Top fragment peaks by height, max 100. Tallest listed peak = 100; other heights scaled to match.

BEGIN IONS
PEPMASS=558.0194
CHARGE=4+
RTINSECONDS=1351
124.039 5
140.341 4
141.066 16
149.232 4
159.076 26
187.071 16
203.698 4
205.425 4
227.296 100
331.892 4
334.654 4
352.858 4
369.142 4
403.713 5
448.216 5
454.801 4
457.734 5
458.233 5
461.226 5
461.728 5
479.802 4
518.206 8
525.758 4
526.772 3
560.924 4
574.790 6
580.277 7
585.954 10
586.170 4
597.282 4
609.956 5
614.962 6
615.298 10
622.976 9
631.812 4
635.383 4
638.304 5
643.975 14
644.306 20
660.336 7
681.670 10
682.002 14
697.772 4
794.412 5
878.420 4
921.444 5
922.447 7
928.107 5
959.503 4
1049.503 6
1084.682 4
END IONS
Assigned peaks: {"159.076": "a2+", "187.071": "b2+", "403.713": "y6++", "461.226": "y7++", "461.728": "y7++ M+1", "574.790": "y9++", "585.954": "y14+++", "614.962": "y15+++", "615.298": "y15+++ M+1", "631.812": "y10++", "643.975": "y16+++", "644.306": "y16+++ M+1", "681.670": "y17+++", "682.002": "y17+++ M+1", "878.420": "y14++", "921.444": "y7+", "1049.503": "y8+"}
Peptide matches:
1. GEISSHELNNVQDNEM(ox)LRK (prob. 99%)
Modified residues: oxidation on M16
Monoisotopic mass: 2228.0492 Da
Mass error: -0.3 ppm
Explained intensity: 39%
Organism: Homo sapiens
Precursor neutral mass: 2228.048 Da
Order not fixed by the main ion series: G1-E2, H6-N9, N14-K19

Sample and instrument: Organism of origin: Homo sapiens. The proteins underwent trypsin digestion. MS2 spectra: HCD, acquired on Orbitrap Exploris 480.